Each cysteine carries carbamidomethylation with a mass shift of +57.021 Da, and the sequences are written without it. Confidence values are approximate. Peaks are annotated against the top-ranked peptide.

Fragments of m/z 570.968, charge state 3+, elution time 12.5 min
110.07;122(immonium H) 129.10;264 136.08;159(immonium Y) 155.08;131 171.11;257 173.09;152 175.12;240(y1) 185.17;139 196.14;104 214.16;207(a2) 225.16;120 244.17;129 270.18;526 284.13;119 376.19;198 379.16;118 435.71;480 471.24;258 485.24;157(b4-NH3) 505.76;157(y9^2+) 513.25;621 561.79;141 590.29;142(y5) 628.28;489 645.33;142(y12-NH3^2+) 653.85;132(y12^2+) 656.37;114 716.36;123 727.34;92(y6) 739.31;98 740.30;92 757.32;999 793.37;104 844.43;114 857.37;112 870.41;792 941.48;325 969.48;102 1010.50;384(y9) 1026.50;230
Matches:
1. QIYPAKPSVHTEANR: high
Matched intensity: 21% | Bonds covered: 5 of 14 | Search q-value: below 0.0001 | Taxon: Bos taurus | Residues whose order the peaks leave open: Q1-Y3, P4-K6, P7-V9, T11-N14
Probable co-eluting peptide: LGVIEDHSNR, charge 2, m/z 570.29; its peaks: b2 (171.11), b3 (270.18), y3 (376.19), y4 (513.25), y5 (628.28), y6 (757.32), y7 (870.41), y8 (969.48), y9 (1026.50)

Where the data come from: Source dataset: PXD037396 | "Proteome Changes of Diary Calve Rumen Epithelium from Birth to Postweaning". The analysed material came from Bos taurus. The sample: strain: Holstein; material: rumen epithelium. The protein sample was treated with trypsin for digestion. Fragmentation: HCD; instrument: Q Exactive HF.